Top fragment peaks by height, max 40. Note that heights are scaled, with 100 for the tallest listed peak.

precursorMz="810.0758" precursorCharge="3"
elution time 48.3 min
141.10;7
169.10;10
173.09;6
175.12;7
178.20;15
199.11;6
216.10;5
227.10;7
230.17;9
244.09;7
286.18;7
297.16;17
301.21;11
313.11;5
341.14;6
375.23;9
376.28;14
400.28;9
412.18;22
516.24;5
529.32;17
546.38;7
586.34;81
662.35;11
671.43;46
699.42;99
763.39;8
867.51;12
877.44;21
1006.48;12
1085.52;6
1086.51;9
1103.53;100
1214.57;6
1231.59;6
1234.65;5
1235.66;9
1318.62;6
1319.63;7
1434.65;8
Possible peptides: {"(+229.16)-AVEGIPAQDSQPENTSAELSR": "99%"}
Monoisotopic mass: 2427.2081 Da; Explained intensity: 88%; Bond coverage: 15 of 20; Protein match: TRAF-type zinc finger domain-containing protein 1 (Trafd1, Q3UDK1); Residues: 400-420; Organism: Mus musculus; Neutral mass: 2427.206 Da; Stretches of unproven order: P6-A7, Q8-D9, S16-E18, L19-S20
Ion assignments:
141.10;7 internal PA-28
169.10;10 internal PA
173.09;6 n/a
175.12;7 y1
178.20;15 n/a
199.11;6 internal PE-28
216.10;5 internal SQ
227.10;7 internal PE
230.17;9 intact tag
244.09;7 internal QD
286.18;7 n/a
297.16;17 internal PAQ
301.21;11 b1
313.11;5 n/a
341.14;6 internal PEN
375.23;9 y3
376.28;14 n/a
400.28;9 b2
412.18;22 internal PAQD
516.24;5 n/a
529.32;17 b3
546.38;7 n/a
586.34;81 b4
662.35;11 y6
671.43;46 a5
699.42;99 b5
763.39;8 y7
867.51;12 b7
877.44;21 y8
1006.48;12 y9
1085.52;6 y10-18
1086.51;9 y10-17
1103.53;100 y10
1214.57;6 y11-17
1231.59;6 y11
1234.65;5 n/a
1235.66;9 n/a
1318.62;6 y12
1319.63;7 y12+i
1434.65;8 n/a

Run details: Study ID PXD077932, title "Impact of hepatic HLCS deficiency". The sample was obtained from Mus musculus. The sample: run type: fraction series; material: liver; genotype: Hlcs floxed; time: 24 h fasted; tmt mix: eGFP-injected control and iCre-injected Hlcs liver knockout; fraction: 8. Digestion protease: trypsin. Fragment spectra were generated by HCD and measured on Orbitrap Fusion Lumos.